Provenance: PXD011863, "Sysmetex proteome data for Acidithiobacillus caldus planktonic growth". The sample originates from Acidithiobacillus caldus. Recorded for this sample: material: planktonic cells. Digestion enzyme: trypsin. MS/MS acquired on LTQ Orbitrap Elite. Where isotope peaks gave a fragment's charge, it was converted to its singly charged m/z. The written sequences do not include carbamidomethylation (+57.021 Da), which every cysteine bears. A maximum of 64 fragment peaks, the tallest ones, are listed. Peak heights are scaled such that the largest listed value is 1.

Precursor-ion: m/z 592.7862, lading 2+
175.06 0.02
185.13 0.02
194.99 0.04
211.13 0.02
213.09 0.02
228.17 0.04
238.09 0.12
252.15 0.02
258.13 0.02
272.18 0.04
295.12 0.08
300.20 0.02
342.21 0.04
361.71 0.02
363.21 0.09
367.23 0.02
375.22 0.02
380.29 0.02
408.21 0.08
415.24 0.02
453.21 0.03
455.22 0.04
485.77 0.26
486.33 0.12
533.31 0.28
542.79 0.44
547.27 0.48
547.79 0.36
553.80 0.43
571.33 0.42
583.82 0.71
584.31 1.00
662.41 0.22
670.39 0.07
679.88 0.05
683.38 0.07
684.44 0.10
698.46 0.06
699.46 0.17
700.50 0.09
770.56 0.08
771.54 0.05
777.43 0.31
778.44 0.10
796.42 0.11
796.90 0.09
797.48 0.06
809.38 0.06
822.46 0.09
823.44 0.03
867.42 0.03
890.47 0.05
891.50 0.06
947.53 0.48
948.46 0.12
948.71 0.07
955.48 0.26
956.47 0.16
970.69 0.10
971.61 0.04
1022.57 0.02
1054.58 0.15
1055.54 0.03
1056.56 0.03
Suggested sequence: no confident match